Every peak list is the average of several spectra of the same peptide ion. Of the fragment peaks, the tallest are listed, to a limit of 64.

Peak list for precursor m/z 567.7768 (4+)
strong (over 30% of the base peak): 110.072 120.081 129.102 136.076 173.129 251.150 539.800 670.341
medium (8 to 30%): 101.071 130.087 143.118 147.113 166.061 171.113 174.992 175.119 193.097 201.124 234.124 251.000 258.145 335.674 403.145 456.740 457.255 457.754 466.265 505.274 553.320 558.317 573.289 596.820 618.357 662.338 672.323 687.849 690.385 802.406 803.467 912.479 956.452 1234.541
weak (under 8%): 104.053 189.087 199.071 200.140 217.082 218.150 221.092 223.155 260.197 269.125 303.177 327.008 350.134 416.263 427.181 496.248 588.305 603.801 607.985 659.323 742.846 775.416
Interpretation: IHPGEAMDKN[+0.9840]LYDLPPEEAK
Reliability: 0.90
Alternatives: none found
Mods: deamidation on N10
Monoisotopic mass: 2267.0780 Da
Share of listed intensity explained: 36%
Cleavages seen: 5 of 19
Protein match: Glutamine synthetase (glnA, P0A9C5)
Protein positions: 387-406
Organism: Escherichia coli
Stretches of unproven order: I1-H2, P3-L14, P16-E18
Annotated peaks:
y_1 147.113
y_2 218.150
y_5 573.289
y_6 670.341
y_6++ 335.674
b_2 251.150
y_1-H2O 129.102
y_1-NH3 130.087
y_2-H2O 200.140
y_2-NH3 201.124
a_2 223.155
int PEEA 427.181
int LYDL 505.274
immonium M 104.053
immonium H 110.072
immonium Y 136.076

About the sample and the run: Sample source (organism): Escherichia coli. Fragmented using HCD.